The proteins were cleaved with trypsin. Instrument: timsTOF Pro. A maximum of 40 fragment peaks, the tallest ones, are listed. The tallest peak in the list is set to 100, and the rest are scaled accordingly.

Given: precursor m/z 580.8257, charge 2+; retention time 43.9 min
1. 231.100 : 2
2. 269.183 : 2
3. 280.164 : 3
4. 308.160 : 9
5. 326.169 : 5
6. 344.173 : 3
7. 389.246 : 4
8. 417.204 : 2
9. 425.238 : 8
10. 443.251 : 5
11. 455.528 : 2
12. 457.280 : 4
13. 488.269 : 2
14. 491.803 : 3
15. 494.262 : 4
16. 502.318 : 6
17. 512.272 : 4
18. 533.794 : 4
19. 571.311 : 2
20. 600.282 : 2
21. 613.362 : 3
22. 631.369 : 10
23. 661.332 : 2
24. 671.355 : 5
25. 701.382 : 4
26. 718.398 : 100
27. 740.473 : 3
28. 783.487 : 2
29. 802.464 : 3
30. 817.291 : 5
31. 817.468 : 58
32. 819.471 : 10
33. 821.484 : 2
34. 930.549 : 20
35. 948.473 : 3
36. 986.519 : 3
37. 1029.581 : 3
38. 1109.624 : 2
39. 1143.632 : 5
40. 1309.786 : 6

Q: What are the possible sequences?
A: ETIVSELLEK
Confidence: 0.99

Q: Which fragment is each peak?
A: 231.100 -> b2; 326.169 -> b3-H2O; 389.246 -> y3; 425.238 -> b4-H2O; 443.251 -> b4; 502.318 -> y4; 512.272 -> b5-H2O; 613.362 -> y5-H2O; 631.369 -> y5; 701.382 -> y6-NH3; 718.398 -> y6; 817.468 -> y7; 930.549 -> y8

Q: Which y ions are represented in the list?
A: y3, y4, y5, y6, y7 and y8.

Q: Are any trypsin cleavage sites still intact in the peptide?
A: No missed cleavages.

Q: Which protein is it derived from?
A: Uncharacterized conserved protein YdeI, YjbR/CyaY-like superfamily, DUF1801 family (SAMN05444388_10657, A0A1M5PUD6), residues 128 to 137.